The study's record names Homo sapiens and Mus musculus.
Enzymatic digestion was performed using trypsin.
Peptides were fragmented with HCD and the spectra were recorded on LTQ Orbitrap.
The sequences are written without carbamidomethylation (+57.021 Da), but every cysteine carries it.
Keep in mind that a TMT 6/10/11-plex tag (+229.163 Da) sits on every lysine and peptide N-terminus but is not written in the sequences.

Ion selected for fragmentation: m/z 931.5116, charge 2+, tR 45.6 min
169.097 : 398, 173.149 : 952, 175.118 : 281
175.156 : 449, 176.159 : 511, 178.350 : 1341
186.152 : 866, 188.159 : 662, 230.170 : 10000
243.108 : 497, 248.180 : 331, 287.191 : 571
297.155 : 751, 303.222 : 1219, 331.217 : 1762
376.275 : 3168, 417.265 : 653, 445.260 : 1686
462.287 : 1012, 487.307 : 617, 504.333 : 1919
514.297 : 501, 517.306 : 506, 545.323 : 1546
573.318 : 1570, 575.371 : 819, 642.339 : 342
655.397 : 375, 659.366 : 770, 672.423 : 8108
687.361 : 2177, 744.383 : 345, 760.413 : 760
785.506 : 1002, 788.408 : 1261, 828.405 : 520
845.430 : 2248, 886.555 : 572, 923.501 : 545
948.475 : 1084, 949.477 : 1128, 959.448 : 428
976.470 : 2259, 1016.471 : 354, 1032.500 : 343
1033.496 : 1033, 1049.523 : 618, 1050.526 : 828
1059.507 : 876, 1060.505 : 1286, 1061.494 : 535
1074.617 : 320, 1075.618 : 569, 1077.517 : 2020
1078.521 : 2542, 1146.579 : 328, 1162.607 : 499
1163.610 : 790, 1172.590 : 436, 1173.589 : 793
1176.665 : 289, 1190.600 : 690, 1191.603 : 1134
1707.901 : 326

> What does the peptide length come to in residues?
13 amino acid residues.

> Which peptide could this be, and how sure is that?
TNQNTGMTLPAQK
Reliability: confident

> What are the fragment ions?
376.275: y1
504.333: y2
575.371: y3
672.423: y4
785.506: y5
886.555: y6
1074.617: y8
331.217: b1
445.260: b2
573.318: b3
687.361: b4
788.408: b5
845.430: b6
976.470: b7
1077.517: b8
1190.600: b9
487.307: y2-NH3
655.397: y4-NH3
828.405: b6-NH3
959.448: b7-NH3
1059.507: b8-H2O
1172.590: b9-H2O
303.222: a1
417.265: a2
545.323: a3
659.366: a4
760.413: a5
948.475: a7
1049.523: a8
1162.607: a9
169.097: int(PA)
243.108: int(NQ)
297.155: int(PAQ)
230.170: intact tag
949.477: a7 isotope
1078.521: b8 isotope

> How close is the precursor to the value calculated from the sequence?
A theoretical m/z of 931.5139 puts the error at -2.5 ppm.

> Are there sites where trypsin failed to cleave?
The peptide contains none.